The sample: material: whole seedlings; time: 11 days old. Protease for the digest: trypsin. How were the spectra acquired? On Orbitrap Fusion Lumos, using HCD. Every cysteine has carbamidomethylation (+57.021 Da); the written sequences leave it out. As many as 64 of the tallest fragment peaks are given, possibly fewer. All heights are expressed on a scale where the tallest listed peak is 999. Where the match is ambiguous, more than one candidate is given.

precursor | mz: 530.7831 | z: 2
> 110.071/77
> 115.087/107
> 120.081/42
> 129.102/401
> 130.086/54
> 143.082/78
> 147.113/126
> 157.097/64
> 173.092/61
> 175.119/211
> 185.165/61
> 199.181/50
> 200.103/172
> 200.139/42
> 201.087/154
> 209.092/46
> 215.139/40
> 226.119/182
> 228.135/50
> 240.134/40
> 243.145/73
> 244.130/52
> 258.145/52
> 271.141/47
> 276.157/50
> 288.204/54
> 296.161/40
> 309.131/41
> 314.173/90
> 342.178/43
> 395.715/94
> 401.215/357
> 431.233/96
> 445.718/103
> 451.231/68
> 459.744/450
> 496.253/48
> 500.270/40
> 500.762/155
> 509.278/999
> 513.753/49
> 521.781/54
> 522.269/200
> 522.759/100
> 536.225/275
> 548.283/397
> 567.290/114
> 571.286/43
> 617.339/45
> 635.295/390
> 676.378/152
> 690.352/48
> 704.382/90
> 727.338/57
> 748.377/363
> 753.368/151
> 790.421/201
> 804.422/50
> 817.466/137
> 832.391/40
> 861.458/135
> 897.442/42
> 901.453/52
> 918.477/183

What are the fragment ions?
115.087 [a1], 120.081 [immonium F], 143.082 [b1], 175.119 [y1], 200.103 [b2], 243.145 [a3], 271.141 [b3], 395.715 [y6²⁺], 401.215 [y3], 431.233 [y7²⁺], 451.231 [y8-NH3²⁺], 459.744 [y8²⁺], 496.253 [b5-NH3], 522.269 [parent-NH3²⁺], 548.283 [y4], 676.378 [y5], 790.421 [y6], 861.458 [y7], 901.453 [y8-NH3], 918.477 [y8]

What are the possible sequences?
[Carbamyl]-VGANKFPER
Assignment confidence: 85%
Alternative assignments: none of these [15%]

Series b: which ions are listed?
b1, b2 and b3.